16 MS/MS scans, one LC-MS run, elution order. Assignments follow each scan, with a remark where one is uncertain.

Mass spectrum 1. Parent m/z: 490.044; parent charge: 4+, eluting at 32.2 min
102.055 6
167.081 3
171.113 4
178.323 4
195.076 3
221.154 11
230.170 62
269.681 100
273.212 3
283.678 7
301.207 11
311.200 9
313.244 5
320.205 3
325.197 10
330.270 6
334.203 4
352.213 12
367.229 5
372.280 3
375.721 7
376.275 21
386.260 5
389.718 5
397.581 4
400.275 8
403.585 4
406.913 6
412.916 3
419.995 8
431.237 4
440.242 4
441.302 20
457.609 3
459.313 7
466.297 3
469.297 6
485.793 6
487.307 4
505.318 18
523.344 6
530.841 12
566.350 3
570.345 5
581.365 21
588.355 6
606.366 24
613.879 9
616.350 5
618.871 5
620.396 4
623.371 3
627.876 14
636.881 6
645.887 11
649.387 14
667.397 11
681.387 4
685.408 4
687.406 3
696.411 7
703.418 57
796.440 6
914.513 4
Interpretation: (tmt)-AVS(-h2o)PTETK(tmt)PTEK(tmt)
Reliability: 0.80
Other possibilities: (tmt)-AVSPT(-h2o)ETK(tmt)PTEK(tmt), 0.05
Explained peaks for the leading candidate: imm E (102.055), S(-h2o)P internal (167.081), intact tag (230.170), a1+ (273.212), b1+ (301.207), y4++ (352.213), a2+ (372.280), y1+ (376.275), b2+ (400.275), a3+ (441.302), TK(tmt) internal (459.313), b3+ (469.297), parent-NH3++++ (485.793), y2-H2O+ (487.307), y2+ (505.318), y5++ (530.841), b4+ (566.350), y6++ (581.365), y3-H2O+ (588.355), y3+ (606.366), b8-H2O++ (618.871), b8++ (627.876), y7-H2O++ (636.881), y7++ (645.887), b5-H2O+ (649.387), b5+ (667.397), y4-H2O+ (685.408), y8-H2O++ (687.406), y8++ (696.411), y4+ (703.418), b6+ (796.440)

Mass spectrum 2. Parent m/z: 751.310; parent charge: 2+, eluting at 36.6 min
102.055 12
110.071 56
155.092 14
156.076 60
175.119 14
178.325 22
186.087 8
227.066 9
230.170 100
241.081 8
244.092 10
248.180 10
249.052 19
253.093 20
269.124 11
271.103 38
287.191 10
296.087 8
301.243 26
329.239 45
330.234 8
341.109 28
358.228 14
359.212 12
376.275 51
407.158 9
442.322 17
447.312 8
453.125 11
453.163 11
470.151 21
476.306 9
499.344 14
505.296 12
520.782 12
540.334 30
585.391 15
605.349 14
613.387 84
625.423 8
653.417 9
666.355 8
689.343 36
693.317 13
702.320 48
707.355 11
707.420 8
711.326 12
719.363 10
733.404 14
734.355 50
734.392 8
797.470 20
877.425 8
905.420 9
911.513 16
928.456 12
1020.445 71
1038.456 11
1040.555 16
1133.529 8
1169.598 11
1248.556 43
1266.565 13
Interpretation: (tmt)-GAFSDS(ph)EDIDH
Reliability: 0.85
Other possibilities: (tmt)-GAFS(ph)DSEDIDH, 0.10
Explained peaks for the leading candidate: imm E (102.055), imm H (110.071), y1+ (156.076), intact tag (230.170), y2-H2O+ (253.093), y2+ (271.103), b1+ (287.191), a2+ (330.234), b2+ (358.228), b3+ (505.296), b5-H2O+ (689.343), parent-H3PO4++ (702.320), b5+ (707.355), b7-H3PO4+ (905.420), b8-H3PO4+ (1020.445), b9-H3PO4+ (1133.529), b10-H3PO4+ (1248.556)

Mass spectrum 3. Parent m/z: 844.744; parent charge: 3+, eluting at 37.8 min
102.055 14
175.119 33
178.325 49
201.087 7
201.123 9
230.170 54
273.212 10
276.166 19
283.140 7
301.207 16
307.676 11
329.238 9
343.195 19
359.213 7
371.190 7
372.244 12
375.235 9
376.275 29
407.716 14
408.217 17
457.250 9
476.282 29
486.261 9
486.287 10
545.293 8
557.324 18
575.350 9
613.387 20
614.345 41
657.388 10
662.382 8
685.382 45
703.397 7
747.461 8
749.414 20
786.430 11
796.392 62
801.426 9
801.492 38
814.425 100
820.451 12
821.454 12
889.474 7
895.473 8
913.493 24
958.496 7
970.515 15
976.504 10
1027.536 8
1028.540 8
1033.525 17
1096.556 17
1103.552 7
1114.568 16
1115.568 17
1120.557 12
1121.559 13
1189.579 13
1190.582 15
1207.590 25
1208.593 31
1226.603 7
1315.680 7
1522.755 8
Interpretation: (tmt)-AAGGAGAQ(deam)VGGSIS(ph)SGSSASSVTVTR
Reliability: 0.90
Explained peaks: y1+ (175.119), AQ(deam) internal (201.087), SI internal (201.123), intact tag (230.170), a1+ (273.212), y2+ (276.166), b1+ (301.207), b2+ (372.244), y3+ (375.235), y4+ (476.282), b4+ (486.287), b5+ (557.324), y5+ (575.350), b6+ (614.345), a7+ (657.388), y6+ (662.382), b7+ (685.382), y7+ (749.414), a8+ (786.430), b8+ (814.425), y8+ (820.451), y8+ M+1 (821.454), y9-H2O+ (889.474), b9+ (913.493), b10+ (970.515), y10-H2O+ (976.504), b11+ (1027.536), b11+ M+1 (1028.540), y11-H2O+ (1033.525), b12-H2O+ (1096.556), b12+ (1114.568), b12+ M+1 (1115.568), y12-H2O+ (1120.557), y12-H2O+ M+1 (1121.559), y13-H3PO4+ (1207.590), y13-H3PO4+ M+1 (1208.593)

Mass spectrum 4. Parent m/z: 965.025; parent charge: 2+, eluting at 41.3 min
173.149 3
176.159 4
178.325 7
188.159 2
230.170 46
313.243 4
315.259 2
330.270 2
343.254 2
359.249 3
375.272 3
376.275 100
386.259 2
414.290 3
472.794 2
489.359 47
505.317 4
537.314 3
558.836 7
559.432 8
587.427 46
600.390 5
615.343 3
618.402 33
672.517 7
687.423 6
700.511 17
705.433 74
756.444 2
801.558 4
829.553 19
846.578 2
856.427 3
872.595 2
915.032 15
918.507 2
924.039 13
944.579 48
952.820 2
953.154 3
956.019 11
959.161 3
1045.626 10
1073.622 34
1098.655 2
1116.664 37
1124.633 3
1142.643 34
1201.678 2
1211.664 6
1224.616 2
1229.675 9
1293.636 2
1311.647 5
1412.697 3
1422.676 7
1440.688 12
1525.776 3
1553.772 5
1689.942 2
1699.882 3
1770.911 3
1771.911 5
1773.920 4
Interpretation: (tmt)-K(tmt)LEDEC(triox)SELK(tmt)
Reliability: 0.90
Explained peaks: intact tag (230.170), y1-NH3+ (359.249), y1+ (376.275), y2+ (489.359), b5++ (537.314), a1+ (559.432), b1+ (587.427), y3-H2O+ (600.390), y3+ (618.402), a2+ (672.517), y4-H2O+ (687.423), b2+ (700.511), y4+ (705.433), a3+ (801.558), b3+ (829.553), y5+ (856.427), b4+ (944.579), parent-H2O++ (956.019), a5+ (1045.626), b5+ (1073.622), b6+ (1224.616), b7-H2O+ (1293.636), b7+ (1311.647), a8+ (1412.697), b8-H2O+ (1422.676), b8+ (1440.688), a9+ (1525.776), b9+ (1553.772)

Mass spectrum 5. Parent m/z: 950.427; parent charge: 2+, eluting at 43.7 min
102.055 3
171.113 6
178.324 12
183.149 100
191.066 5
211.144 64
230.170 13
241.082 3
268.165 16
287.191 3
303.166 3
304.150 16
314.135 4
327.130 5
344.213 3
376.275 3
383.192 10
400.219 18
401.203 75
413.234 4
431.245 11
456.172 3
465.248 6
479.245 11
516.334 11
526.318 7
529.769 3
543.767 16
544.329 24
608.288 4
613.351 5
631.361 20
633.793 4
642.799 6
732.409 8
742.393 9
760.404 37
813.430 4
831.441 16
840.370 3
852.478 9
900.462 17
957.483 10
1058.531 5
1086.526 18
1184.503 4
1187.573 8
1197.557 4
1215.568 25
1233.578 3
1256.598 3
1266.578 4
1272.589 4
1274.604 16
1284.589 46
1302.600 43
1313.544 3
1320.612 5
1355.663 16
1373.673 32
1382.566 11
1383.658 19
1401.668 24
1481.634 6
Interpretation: (tmt)-GGSISEAS(ph)GEESVPLGD
Reliability: 0.99
Explained peaks: imm E (102.055), LG internal (171.113), PL-CO internal (183.149), y2+ (191.066), PL internal (211.144), intact tag (230.170), PLG internal (268.165), b1+ (287.191), y3+ (304.150), b2+ (344.213), y4-H2O+ (383.192), y4+ (401.203), b3-H2O+ (413.234), b3+ (431.245), a4+ (516.334), b4-H2O+ (526.318), b4+ (544.329), b5-H2O+ (613.351), b5+ (631.361), a6+ (732.409), b6-H2O+ (742.393), b6+ (760.404), b7-H2O+ (813.430), b7+ (831.441), b8-H3PO4+ (900.462), b9-H3PO4+ (957.483), b10-H3PO4+ (1086.526), b10+ (1184.503), b11-H3PO4+ (1215.568), b12-H3PO4+ (1302.600), b11+ (1313.544), b12-H2O+ (1382.566), b13-H3PO4+ (1401.668), b13-H2O+ (1481.634)

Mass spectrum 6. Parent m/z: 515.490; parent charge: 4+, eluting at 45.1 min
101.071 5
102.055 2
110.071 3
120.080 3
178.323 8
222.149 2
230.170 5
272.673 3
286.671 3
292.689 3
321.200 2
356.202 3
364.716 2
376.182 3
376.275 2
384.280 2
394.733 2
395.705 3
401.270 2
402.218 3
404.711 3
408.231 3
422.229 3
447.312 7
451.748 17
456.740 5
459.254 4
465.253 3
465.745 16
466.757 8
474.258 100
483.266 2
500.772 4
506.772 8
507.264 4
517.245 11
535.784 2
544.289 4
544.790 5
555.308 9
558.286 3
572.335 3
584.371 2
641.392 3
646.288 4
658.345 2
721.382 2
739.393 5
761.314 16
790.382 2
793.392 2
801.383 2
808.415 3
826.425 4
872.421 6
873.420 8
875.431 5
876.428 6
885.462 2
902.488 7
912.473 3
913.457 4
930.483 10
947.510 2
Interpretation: (tmt)-GDDEDIST(ph)EFGHK(tmt)A
Reliability: 0.80
Other possibilities: (tmt)-GDDEDIS(ph)TEFGHK(tmt)A, 0.15
Explained peaks for the leading candidate: imm E (102.055), imm H (110.071), imm F (120.080), intact tag (230.170), y3++ (292.689), y4++ (321.200), y5++ (394.733), b2+ (402.218), y2+ (447.312), y6++ (459.254), y7-H3PO4++ (500.772), b3+ (517.245), y8-H3PO4++ (544.289), y8-H3PO4++ M+1 (544.790), y3+ (584.371), y4+ (641.392), b4+ (646.288), y10-H3PO4++ (658.345), b5+ (761.314)

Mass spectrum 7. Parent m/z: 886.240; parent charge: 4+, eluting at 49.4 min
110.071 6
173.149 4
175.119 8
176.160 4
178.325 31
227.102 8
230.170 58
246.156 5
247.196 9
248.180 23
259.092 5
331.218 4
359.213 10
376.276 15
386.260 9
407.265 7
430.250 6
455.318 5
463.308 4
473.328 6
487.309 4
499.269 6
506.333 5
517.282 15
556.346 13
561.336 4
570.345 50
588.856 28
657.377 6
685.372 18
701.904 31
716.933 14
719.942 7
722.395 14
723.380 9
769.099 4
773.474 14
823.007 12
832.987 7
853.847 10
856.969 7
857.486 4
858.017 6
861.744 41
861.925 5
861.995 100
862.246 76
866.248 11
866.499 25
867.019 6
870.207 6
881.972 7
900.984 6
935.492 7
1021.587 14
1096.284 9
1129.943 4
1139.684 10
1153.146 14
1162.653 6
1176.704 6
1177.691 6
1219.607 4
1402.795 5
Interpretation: (tmt)-EASPAPK(tmt)PPVLVS(ph)PSGSPQ(deam)PK(tmt)PGPPQAR
Reliability: 0.90
Explained peaks: y1+ (175.119), intact tag (230.170), y2+ (246.156), a1+ (331.218), b1+ (359.213), PPVL internal (407.265), b2+ (430.250), b3-H2O+ (499.269), PPVLV internal (506.333), b3+ (517.282), b7-H2O++ (561.336), b7++ (570.345), y9++ (588.856), a5+ (657.377), b5+ (685.372), y11++ (701.904), b10++ (716.933), y7+ (722.395), b11++ (773.474), b12++ (823.007), y15-H2O++ (856.969), parent-H3PO4++++ (861.744), parent-H3PO4++++ M+1 (861.995), parent-H3PO4++++ M+2 (862.246), b17-H3PO4++ (1021.587), b7+ (1139.684), y21-H3PO4++ (1153.146), y9+ (1176.704), y11+ (1402.795)

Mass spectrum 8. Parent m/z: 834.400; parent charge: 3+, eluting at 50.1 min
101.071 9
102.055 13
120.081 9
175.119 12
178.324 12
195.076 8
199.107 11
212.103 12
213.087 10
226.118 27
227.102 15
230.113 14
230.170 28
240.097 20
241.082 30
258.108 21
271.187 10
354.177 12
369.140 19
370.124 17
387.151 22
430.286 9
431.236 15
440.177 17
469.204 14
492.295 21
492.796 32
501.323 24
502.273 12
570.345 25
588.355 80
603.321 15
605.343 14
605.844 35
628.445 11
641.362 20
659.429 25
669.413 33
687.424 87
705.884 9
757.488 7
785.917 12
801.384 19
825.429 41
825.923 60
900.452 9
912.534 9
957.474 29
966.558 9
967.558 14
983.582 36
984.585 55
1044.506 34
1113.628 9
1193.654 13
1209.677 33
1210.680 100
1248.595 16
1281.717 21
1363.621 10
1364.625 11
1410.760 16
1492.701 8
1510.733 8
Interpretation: (tmt)-SLASVPQQN(deam)GFSGVS(ph)ETAGAQR
Reliability: 0.90
Explained peaks: imm Q (101.071), imm E (102.055), imm F (120.081), y1+ (175.119), TAG-H2O internal (212.103), TAG internal (230.113), intact tag (230.170), PQQ internal (354.177), b2+ (430.286), y4+ (431.236), PQQN(deam) internal (469.204), b3+ (501.323), y5+ (502.273), b4-H2O+ (570.345), b4+ (588.355), y6+ (603.321), a5+ (659.429), b5-H2O+ (669.413), b5+ (687.424), y8-H3PO4+ (801.384), y9-H3PO4+ (900.452), b7+ (912.534), y10-H3PO4+ (957.474), y11-H3PO4+ (1044.506), y13-H3PO4+ (1248.595), y14-H3PO4+ (1363.621), y14-H3PO4+ M+1 (1364.625)

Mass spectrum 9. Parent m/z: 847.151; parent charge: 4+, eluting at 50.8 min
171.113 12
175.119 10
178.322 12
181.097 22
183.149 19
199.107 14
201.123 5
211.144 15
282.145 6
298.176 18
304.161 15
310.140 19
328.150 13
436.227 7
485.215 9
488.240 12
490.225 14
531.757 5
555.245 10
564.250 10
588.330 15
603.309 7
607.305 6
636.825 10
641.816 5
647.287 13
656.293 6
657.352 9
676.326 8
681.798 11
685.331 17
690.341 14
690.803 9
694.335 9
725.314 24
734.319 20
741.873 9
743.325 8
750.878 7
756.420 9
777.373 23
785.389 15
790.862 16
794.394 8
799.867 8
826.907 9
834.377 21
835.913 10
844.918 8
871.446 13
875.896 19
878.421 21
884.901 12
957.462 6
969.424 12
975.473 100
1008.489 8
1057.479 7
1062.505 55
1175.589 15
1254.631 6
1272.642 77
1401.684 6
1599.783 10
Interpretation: (tmt)-RS(ph)N(deam)SVDTGPSSSLSTPTEPLSPTSSLGEER
Reliability: 0.90
Explained peaks: LG internal (171.113), y1+ (175.119), TP-H2O internal (181.097), PL-CO internal (183.149), TP internal (199.107), SL internal (201.123), PL internal (211.144), PLS internal (298.176), y2+ (304.161), PTE-H2O internal (310.140), PTE internal (328.150), b6-H3PO4++ (436.227), b6++ (485.215), y9++ (488.240), y4+ (490.225), y10++ (531.757), b8-H2O++ (555.245), b8++ (564.250), y5+ (603.309), b10-H3PO4++ (607.305), y12++ (636.825), b10-H2O++ (647.287), b10++ (656.293), b4-H3PO4+ (657.352), y6+ (690.341), b11-H2O++ (690.803), b12-H3PO4++ (694.335), b12-H2O++ (734.319), b12++ (743.325), b13-H3PO4++ (750.878), b5-H3PO4+ (756.420), y7+ (777.373), b13-H2O++ (790.862), b14-H3PO4++ (794.394), b13++ (799.867), b14-H2O++ (834.377), b15-H3PO4++ (844.918), b6-H3PO4+ (871.446), y8+ (878.421), b15-H2O++ (884.901), y9-H2O+ (957.462), b6+ (969.424), y9+ (975.473), b18-H3PO4++ (1008.489), b18++ (1057.479), y10+ (1062.505), y11+ (1175.589), y12-H2O+ (1254.631), y12+ (1272.642), y13+ (1401.684), y15+ (1599.783)

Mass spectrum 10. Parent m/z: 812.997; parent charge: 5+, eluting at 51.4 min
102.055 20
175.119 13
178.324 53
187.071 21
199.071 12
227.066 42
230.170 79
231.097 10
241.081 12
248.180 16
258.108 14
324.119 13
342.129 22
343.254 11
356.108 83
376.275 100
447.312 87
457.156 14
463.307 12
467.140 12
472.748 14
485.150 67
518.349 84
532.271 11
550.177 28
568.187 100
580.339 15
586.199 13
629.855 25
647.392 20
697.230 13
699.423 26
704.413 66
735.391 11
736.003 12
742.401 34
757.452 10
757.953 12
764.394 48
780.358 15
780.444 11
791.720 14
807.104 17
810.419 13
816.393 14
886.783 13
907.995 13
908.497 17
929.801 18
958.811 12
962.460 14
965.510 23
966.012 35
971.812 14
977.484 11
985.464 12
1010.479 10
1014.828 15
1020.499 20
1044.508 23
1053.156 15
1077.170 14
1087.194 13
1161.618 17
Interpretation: (tmt)-LAGLDINK(tmt)TEGEDDGQRSSTEQS(ph)GEAQGEAAK(tmt) at M+2
Reliability: 0.20
Other possibilities: (tmt)-LAGLDINK(tmt)TEGEDDGQRSS(ph)TEQSGEAQGEAAK(tmt) at M+2, 0.20; (tmt)-LAGLDINK(tmt)TEGEDDGQRS(ph)STEQSGEAQGEAAK(tmt) at M+2, 0.20; (tmt)-LAGLDINK(tmt)TEGEDDGQRSST(ph)EQSGEAQGEAAK(tmt) at M+2, 0.10
Explained peaks for the leading candidate: imm E (102.055), intact tag (230.170), GEA internal (258.108), b1+ (343.254), y1+ (376.275), y2+ (447.312), y3+ (518.349), y4+ (647.392), b5+ (699.423), y5+ (704.413), b10++ (757.452), b10++ M+1 (757.953), b13++ (907.995), b13++ M+1 (908.497), b14++ (965.510), b14++ M+1 (966.012)

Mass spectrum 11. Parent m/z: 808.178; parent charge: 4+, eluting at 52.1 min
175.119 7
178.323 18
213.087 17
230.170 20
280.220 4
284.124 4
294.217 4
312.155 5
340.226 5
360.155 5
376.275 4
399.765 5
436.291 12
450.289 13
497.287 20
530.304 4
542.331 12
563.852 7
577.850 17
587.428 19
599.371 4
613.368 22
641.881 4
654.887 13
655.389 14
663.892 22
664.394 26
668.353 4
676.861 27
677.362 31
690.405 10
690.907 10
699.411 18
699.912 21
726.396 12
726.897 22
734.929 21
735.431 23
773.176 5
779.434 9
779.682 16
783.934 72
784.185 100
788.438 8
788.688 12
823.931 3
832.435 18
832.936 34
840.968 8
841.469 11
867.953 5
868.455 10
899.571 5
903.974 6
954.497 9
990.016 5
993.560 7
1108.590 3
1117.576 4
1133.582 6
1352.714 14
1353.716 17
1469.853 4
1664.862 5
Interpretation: (tmt)-K(tmt)PNTPSAATAAPDVPFN(deam)STGS(ph)FK(tmt)R
Reliability: 0.90
Explained peaks: y1+ (175.119), intact tag (230.170), APD internal (284.124), b1++ (294.217), PDV internal (312.155), y3++ (340.226), PFN(deam) internal (360.155), b3++ (399.765), b4++ (450.289), y7-H3PO4++ (497.287), b6++ (542.331), b7++ (577.850), b1+ (587.428), b8++ (613.368), b9-H2O++ (654.887), b9-H2O++ M+1 (655.389), b9++ (663.892), b9++ M+1 (664.394), y10-H3PO4++ (676.861), y10-H3PO4++ M+1 (677.362), b10-H2O++ (690.405), b10-H2O++ M+1 (690.907), b10++ (699.411), b10++ M+1 (699.912), y11-H3PO4++ (726.396), b11++ (734.929), b11++ M+1 (735.431), y13-H3PO4++ (832.435), y13-H3PO4++ M+1 (832.936), b13++ (840.968), b13++ M+1 (841.469), y14-H3PO4++ (867.953), y14-H3PO4++ M+1 (868.455), b4+ (899.571), y7-H3PO4+ (993.560), y8-H3PO4+ (1108.590), y10-H3PO4+ (1352.714), y10-H3PO4+ M+1 (1353.716)

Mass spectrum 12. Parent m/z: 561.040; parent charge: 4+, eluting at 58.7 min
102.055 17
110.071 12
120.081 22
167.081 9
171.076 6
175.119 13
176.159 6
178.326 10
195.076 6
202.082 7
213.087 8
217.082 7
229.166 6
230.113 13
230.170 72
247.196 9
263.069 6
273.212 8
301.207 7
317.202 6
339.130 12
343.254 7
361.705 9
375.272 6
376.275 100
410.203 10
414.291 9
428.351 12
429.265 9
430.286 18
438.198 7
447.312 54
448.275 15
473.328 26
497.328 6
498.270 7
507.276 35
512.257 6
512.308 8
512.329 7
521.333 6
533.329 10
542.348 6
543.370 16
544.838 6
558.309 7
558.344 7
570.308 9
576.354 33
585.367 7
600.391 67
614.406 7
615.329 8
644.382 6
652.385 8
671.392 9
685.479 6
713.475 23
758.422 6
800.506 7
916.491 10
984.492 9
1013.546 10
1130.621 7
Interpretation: (tmt)-SLLGLSNSEPN(deam)GS(ph)VEAK(tmt)
Reliability: 0.90
Explained peaks: imm E (102.055), SN internal (202.082), PN(deam) internal (213.087), SE internal (217.082), intact tag (230.170), b1+ (317.202), y1+ (376.275), b2+ (430.286), y2+ (447.312), y8-H3PO4++ (507.276), b3+ (543.370), y3-H2O+ (558.344), y3+ (576.354), b4+ (600.391), a5+ (685.479), b5+ (713.475), b6+ (800.506), y7-H3PO4+ (916.491), y8-H3PO4+ (1013.546), b9+ (1130.621)

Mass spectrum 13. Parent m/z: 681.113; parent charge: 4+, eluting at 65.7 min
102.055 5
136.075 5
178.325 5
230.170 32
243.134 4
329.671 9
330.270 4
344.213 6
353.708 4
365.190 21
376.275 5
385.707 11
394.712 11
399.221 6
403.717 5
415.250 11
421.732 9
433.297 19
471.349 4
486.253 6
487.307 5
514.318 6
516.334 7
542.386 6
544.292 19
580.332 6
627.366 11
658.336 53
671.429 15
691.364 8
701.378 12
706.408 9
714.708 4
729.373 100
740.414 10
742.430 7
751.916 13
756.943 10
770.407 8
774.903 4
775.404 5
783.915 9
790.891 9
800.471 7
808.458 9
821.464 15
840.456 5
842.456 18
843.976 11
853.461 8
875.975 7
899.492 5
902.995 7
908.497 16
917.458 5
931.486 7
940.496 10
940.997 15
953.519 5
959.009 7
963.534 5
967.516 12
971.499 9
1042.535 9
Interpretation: (tmt)-NAENAIEALK(tmt)EYEPE(-h2o)M(ox)GK(tmt)
Reliability: 0.85
Explained peaks: imm E (102.055), imm Y (136.075), intact tag (230.170), IE internal (243.134), b1+ (344.213), y1+ (376.275), y5-H2O++ (385.707), y5++ (394.712), b2+ (415.250), y2+ (433.297), LK(tmt) internal (471.349), K(tmt)E internal (487.307), y3-CH4SO+ (516.334), ALK(tmt) internal (542.386), b3+ (544.292), y3+ (580.332), y4-CH4SO+ (627.366), b4+ (658.336), EALK(tmt) internal (671.429), y4+ (691.364), a5+ (701.378), b5+ (729.373), y9-CH4SO++ (751.916), b10++ (756.943), y5-H2O+ (770.407), y9-H2O++ (774.903), y9-NH3++ (775.404), y9++ (783.915), y10-CH4SO++ (808.458), b11++ (821.464), y10++ (840.456), b6+ (842.456), y11-CH4SO++ (843.976), y6-CH4SO+ (853.461), y11++ (875.975), b12++ (902.995), y12-CH4SO++ (908.497), y6+ (917.458), y12-H2O++ (931.486), y12++ (940.496), y12++ M+1 (940.997), b13-NH3++ (959.009), b13++ (967.516), b7+ (971.499), b8+ (1042.535)

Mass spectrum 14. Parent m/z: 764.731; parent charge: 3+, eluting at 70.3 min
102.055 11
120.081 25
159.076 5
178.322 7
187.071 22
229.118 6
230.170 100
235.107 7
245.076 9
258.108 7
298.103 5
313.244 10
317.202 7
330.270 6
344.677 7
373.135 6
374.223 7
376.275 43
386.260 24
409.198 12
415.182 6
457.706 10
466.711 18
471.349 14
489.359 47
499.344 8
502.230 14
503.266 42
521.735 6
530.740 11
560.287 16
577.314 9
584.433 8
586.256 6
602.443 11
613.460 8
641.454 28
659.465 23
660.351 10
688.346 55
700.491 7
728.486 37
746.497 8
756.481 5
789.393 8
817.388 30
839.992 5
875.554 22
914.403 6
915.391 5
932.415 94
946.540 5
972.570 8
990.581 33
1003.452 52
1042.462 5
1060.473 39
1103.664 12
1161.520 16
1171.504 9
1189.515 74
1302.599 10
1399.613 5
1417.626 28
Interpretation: (tmt)-SGEGQEDAGELDFS(-h2o)GLLK(tmt)
Reliability: 0.85
Explained peaks: imm E (102.055), imm F (120.081), GE-CO internal (159.076), GE internal (187.071), LD internal (229.118), intact tag (230.170), ED internal (245.076), QE internal (258.108), b1+ (317.202), QED internal (373.135), b2+ (374.223), y1+ (376.275), GELD internal (415.182), y2-H2O+ (471.349), y2+ (489.359), b3+ (503.266), b4+ (560.287), y3-H2O+ (584.433), y3+ (602.443), y4-H2O+ (641.454), y4+ (659.465), a5+ (660.351), b5+ (688.346), y5+ (728.486), a6+ (789.393), b6+ (817.388), y6+ (875.554), b7-H2O+ (914.403), b7-NH3+ (915.391), b7+ (932.415), y7-H2O+ (972.570), y7+ (990.581), b8+ (1003.452), b9-H2O+ (1042.462), b9+ (1060.473), y8+ (1103.664), a10+ (1161.520), b10-H2O+ (1171.504), b10+ (1189.515), b11+ (1302.599), b12-H2O+ (1399.613), b12+ (1417.626)

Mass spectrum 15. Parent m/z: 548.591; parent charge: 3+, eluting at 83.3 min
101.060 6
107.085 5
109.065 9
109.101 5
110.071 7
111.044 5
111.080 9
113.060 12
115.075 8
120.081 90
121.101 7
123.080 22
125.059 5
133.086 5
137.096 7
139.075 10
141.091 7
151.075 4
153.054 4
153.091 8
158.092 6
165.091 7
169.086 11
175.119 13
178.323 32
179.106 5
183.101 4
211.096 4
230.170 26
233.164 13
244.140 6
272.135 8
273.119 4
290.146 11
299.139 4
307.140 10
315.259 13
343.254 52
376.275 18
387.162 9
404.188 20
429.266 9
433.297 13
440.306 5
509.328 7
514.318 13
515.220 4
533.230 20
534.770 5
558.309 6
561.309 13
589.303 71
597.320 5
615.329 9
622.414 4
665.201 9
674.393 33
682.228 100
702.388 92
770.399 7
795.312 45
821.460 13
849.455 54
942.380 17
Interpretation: (tmt)-LPC(mmts)IFIC(mmts)ENN(deam)R
Reliability: 0.95
Explained peaks: imm F (120.081), y1-NH3+ (158.092), y1+ (175.119), intact tag (230.170), y2-H2O+ (272.135), y2-NH3+ (273.119), y2+ (290.146), a1+ (315.259), b1+ (343.254), y3-NH3+ (387.162), y3+ (404.188), b2+ (440.306), y4-H2O+ (515.220), y4+ (533.230), a3+ (561.309), b3+ (589.303), y5-NH3+ (665.201), a4+ (674.393), y5+ (682.228), b4+ (702.388), y6+ (795.312), a5+ (821.460), b5+ (849.455), y7+ (942.380)

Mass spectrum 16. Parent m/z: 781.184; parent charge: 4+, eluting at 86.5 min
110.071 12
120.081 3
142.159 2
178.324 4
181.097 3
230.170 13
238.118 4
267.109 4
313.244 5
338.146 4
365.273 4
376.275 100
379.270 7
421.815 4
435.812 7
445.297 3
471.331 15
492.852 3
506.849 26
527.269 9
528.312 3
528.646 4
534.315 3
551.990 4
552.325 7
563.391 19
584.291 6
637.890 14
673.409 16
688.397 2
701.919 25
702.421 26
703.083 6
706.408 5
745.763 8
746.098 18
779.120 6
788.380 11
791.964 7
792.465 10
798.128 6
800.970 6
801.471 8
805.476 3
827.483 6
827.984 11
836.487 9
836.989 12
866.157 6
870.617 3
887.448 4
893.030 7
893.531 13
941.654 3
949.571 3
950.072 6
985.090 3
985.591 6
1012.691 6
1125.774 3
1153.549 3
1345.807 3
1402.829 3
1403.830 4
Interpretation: (tmt)-K(tmt)GLIAAIC(mmts)AGPTALLAHEVGFGC(triox)K(tmt)
Reliability: 0.90
Explained peaks: imm H (110.071), imm F (120.081), intact tag (230.170), HE internal (267.109), AHE internal (338.146), y1+ (376.275), b3++ (379.270), b4++ (435.812), b5++ (471.331), b6++ (506.849), y2+ (527.269), b7++ (563.391), y3+ (584.291), b8++ (637.890), b9++ (673.409), b10++ (701.919), b10++ M+1 (702.421), b18+++ (745.763), b18+++ M+1 (746.098), y5+ (788.380), b12-H2O++ (791.964), b12-H2O++ M+1 (792.465), b12++ (800.970), b12++ M+1 (801.471), b13-H2O++ (827.483), b13-H2O++ M+1 (827.984), b13++ (836.487), b13++ M+1 (836.989), b4+ (870.617), y6+ (887.448), b14++ (893.030), b14++ M+1 (893.531), b5+ (941.654), b15++ (949.571), b15++ M+1 (950.072), b16++ (985.090), b16++ M+1 (985.591), b6+ (1012.691), b7+ (1125.774), y8+ (1153.549), b9+ (1345.807), b10+ (1402.829), b10+ M+1 (1403.830)

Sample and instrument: The material is from Mus musculus. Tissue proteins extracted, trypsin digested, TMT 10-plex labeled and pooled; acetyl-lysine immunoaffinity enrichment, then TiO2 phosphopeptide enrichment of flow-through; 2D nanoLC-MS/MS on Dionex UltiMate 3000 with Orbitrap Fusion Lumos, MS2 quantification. Recorded for this sample: strain: C57BL/6J; material: quadriceps muscle; extract: TiO2 phosphopeptide enrichment (acetyl-lysine flow-through); sex: female; mixed groups: young, aged, aged + Corylin, pooled reference. Digestion enzyme: trypsin. Tandem mass spectra were obtained on Orbitrap Fusion Lumos.